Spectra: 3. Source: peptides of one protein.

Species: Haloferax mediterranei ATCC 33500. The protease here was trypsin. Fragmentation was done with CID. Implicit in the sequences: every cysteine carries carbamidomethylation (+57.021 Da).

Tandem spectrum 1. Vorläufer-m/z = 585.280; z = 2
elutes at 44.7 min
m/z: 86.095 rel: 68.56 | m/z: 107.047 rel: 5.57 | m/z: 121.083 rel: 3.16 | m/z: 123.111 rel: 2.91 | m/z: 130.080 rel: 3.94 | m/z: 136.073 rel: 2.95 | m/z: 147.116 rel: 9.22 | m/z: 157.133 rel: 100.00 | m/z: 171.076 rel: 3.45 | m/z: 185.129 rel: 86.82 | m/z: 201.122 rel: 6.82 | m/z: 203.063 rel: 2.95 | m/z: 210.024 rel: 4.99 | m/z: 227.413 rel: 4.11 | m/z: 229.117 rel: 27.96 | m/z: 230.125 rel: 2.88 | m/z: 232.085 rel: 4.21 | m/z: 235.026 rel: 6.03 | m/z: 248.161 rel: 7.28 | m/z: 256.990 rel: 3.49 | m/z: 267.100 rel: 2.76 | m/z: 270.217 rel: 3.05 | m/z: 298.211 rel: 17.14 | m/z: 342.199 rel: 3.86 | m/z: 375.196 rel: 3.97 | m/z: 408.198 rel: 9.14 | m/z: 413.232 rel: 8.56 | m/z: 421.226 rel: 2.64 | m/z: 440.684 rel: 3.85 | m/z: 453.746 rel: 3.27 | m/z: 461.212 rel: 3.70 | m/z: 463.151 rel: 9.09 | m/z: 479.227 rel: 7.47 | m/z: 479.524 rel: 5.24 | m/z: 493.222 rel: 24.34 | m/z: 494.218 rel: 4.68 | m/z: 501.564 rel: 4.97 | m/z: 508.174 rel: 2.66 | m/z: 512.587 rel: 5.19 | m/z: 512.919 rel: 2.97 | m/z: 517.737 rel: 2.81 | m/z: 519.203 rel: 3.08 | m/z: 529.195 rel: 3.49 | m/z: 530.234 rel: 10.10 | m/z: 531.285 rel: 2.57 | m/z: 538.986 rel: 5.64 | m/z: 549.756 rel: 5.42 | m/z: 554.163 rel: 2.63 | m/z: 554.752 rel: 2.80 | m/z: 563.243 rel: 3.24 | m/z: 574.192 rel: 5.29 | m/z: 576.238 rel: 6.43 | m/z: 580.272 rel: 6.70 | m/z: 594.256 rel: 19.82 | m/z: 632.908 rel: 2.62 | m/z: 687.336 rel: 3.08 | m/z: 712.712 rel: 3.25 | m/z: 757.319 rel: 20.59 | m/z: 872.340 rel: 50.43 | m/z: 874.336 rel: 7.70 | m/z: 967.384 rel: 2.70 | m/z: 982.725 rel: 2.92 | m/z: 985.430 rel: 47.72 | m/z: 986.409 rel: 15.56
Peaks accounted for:
86.095 → imm. L/I
136.073 → imm. Y
147.116 → y1
157.133 → a2
185.129 → b2
201.122 → internal LD-CO
229.117 → internal LD
248.161 → y2
270.217 → a3
298.211 → b3
408.198 → y3
413.232 → b4
461.212 → y4-H2O
479.227 → y4
493.222 → y8²⁺
549.756 → y9²⁺
576.238 → y5-H2O
594.256 → y5
757.319 → y6
872.340 → y7
985.430 → y8
Putative peptide: ALLDYDACTK
Confidence: 99%

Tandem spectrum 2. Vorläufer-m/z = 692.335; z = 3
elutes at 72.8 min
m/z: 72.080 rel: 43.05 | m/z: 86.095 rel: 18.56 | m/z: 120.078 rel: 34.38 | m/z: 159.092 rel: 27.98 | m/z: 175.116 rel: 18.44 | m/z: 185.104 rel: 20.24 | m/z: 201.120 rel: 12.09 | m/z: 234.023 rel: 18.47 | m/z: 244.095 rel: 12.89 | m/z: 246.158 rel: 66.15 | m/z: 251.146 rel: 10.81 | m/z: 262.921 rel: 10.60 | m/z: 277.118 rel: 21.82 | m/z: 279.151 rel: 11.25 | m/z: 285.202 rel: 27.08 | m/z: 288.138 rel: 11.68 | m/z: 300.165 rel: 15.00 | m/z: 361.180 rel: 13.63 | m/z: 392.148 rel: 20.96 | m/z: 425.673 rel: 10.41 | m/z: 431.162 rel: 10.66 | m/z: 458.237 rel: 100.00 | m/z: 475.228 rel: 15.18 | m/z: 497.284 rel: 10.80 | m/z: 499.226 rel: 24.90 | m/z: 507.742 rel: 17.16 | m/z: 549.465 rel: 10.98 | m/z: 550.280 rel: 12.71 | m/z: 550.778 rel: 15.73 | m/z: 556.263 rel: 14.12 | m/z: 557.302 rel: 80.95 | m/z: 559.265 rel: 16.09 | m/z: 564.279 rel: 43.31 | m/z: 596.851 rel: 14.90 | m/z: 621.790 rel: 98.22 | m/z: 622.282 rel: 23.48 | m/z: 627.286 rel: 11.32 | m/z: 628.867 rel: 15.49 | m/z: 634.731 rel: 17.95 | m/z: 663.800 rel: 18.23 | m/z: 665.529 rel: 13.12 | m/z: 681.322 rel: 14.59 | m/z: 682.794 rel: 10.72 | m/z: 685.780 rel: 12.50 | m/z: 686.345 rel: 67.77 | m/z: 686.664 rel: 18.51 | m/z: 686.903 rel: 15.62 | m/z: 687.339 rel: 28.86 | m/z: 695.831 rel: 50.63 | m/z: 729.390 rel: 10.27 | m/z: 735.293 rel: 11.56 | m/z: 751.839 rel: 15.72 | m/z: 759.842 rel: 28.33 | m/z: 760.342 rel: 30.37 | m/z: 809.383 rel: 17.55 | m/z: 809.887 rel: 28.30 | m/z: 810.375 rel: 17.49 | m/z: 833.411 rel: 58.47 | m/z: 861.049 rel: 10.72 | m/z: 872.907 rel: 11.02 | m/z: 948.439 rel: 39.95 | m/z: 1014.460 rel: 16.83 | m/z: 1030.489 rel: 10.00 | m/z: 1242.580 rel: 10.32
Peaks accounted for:
72.080 → imm. V
86.095 → imm. L/I
159.092 → imm. W
175.116 → y1
246.158 → y2
277.118 → internal FE
279.151 → y5²⁺
285.202 → b2
361.180 → y3
458.237 → y4
497.284 → b4
499.226 → b8-NH3²⁺
507.742 → b8²⁺
557.302 → y5
564.279 → b9²⁺
621.790 → b10²⁺
686.345 → y6
686.664 → parent-NH3³⁺
759.842 → b12²⁺
760.342 → b12²⁺ M+1
809.383 → b13²⁺
809.887 → b13²⁺ M+1
833.411 → y7
948.439 → y8
1014.460 → b8
1242.580 → b10
Putative peptide: KRPDWTDDLDFEVPDAR
Confidence: 99%

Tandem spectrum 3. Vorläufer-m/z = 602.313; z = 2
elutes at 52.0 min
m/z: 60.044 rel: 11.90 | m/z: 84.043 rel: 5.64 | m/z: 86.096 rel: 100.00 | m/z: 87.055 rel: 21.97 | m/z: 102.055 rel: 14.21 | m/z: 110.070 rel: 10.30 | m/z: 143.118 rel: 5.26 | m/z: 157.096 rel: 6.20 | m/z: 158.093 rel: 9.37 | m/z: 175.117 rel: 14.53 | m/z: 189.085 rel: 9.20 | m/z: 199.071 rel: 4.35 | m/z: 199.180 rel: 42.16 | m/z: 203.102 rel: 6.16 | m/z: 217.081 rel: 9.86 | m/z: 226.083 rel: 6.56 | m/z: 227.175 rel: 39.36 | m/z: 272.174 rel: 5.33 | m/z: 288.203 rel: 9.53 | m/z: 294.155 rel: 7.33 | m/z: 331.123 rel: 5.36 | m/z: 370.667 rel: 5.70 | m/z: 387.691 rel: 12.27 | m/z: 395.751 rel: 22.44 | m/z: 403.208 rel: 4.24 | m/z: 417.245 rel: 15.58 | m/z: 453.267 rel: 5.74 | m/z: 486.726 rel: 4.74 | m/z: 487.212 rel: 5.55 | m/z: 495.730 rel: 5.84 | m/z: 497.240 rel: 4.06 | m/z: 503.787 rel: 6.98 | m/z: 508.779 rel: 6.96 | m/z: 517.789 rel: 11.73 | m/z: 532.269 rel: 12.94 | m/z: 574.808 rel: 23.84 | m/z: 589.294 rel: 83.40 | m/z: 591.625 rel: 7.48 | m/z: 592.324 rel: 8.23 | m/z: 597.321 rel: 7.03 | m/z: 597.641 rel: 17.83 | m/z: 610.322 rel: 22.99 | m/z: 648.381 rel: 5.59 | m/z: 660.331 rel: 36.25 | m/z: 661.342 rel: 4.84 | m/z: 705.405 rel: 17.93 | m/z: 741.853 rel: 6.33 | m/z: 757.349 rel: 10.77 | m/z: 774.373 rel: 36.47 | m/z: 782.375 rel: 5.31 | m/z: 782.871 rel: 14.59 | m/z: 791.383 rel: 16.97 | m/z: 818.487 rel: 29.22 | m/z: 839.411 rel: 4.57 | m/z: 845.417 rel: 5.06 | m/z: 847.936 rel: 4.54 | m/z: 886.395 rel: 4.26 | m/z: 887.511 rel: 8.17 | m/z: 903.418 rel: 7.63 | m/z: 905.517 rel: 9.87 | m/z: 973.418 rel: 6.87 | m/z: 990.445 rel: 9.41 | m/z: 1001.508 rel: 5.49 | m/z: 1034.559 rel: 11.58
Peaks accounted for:
84.043 → imm. E-H2O
86.096 → imm. L/I
102.055 → imm. E
158.093 → y1-NH3
175.117 → y1
203.102 → b2
272.174 → y2
403.208 → y3
845.417 → y7
1001.508 → y9
Putative peptide: TTGVELAEMPR
Confidence: 90%

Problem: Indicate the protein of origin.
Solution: 4Fe-4S dicluster domain-containing protein (hdrD, I3R150).

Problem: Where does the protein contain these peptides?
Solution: ALLDYDACTK (295-304), KRPDWTDDLDFEVPDAR (420-436), TTGVELAEMPR (594-604).

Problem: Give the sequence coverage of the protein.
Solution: They account for 38 of the protein's 704 residues (5%).